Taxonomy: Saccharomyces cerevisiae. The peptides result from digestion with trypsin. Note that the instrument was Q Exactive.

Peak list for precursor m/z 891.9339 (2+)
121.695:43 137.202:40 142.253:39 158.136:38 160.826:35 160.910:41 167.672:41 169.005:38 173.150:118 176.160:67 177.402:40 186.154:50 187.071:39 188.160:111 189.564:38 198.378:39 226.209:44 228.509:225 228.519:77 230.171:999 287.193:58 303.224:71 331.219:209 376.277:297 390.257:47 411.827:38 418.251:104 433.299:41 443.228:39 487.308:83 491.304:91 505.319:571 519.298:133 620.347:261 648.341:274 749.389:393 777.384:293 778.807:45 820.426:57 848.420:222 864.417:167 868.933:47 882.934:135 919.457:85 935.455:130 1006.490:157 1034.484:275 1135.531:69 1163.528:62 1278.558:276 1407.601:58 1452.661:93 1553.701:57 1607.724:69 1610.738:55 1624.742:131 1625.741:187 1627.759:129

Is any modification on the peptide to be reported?
Yes. On the peptide: a TMT 6/10/11-plex tag on the N-terminus and a TMT 6/10/11-plex tag on K12.

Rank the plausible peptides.
(+229.16)-TSTEEAADEDEK(+229.16)
Probability: 0.99
Other possibilities: none found

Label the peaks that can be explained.
187.071	internal AD
230.171	intact tag
303.224	a1
331.219	b1
376.277	y1
390.257	a2
418.251	b2
487.308	y2-H2O
491.304	a3
505.319	y2
519.298	b3
620.347	y3
648.341	b4
749.389	y4
777.384	b5
820.426	a6
848.420	b6
864.417	y5
882.934	parent-H2O++
919.457	b7
935.455	y6
1006.490	y7
1034.484	b8
1135.531	y8
1163.528	b9
1278.558	b10
1407.601	b11
1452.661	y11

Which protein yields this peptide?
Acetolactate synthase small subunit, mitochondrial (ILV6, P25605), residues 285 to 296.